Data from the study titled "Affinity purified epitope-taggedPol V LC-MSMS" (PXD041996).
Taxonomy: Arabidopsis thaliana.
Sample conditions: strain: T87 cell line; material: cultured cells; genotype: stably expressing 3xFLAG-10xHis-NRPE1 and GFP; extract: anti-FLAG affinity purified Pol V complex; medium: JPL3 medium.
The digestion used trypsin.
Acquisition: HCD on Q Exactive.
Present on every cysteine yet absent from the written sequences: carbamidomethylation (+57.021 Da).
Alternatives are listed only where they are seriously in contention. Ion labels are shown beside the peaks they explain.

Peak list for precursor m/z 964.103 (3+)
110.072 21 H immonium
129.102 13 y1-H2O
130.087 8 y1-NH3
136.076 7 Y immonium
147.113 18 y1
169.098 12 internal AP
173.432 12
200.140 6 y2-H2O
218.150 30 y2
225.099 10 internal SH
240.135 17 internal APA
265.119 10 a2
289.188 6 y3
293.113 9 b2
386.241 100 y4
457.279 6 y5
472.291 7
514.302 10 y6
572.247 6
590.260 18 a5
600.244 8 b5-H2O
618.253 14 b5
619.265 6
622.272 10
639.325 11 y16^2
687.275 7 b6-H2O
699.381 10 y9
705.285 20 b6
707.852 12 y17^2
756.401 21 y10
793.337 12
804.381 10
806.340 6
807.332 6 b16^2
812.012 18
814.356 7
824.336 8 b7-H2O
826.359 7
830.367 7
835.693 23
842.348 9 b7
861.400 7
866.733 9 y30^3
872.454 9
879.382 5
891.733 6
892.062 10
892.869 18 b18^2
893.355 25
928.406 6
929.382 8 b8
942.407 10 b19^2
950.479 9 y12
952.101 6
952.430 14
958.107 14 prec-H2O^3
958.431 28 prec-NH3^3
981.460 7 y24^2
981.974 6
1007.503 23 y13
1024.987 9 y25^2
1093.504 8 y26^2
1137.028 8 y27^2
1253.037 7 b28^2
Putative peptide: YETSHSHSSTGGTGSHGNVGGHGGGAGAPAAK
Estimated confidence: firm, 99%
Modified residues: none; Intensity explained: 72%; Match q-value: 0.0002; Precursor neutral mass: 2889.287 Da; Order not fixed by the main ion series: Y1-E2, T3-H5, S9-S15, G17-N18, G21-H22, G24-A26